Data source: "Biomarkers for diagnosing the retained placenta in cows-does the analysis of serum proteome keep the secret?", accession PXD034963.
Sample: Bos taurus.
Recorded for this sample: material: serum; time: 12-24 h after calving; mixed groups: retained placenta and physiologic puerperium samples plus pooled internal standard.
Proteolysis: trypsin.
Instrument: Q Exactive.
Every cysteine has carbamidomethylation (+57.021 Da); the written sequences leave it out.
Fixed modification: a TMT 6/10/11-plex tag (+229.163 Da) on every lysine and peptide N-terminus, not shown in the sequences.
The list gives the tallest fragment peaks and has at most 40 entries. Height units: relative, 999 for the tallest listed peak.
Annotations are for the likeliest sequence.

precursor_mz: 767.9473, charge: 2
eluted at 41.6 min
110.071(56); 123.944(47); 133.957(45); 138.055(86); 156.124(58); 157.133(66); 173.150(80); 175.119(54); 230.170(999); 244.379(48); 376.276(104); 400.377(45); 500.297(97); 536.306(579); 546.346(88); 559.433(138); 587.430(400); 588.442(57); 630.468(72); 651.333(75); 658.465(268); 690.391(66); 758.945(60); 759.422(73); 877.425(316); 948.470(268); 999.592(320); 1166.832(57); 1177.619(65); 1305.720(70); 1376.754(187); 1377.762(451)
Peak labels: 376.276: y1 +K, 536.306: y2 +C, 651.333: y3 +D, 877.425: y5 +PE, 948.470: y6 +A, 587.430: b1 +K, 658.465: b2 +A, 999.592: b5 +PED, 500.297: b5(2+), 559.433: a1, 630.468: a2, 758.945: precursor-H2O(2+), 230.170: cleaved tag
Assignment: KAPEDCK - confident, 98%
Mods: only the fixed ones
Molecular formula: C58[13C]12H118N13[15N]3O19S
Error: +0.5 ppm
Matched intensity: 69%
Cleavages seen: 5 of 6
From protein: Alpha-2-antiplasmin (SERPINF2, P28800)
Position in protein: 66-72
Precursor neutral mass: 1533.880 Da
Order not shown by the fragments: P3-E4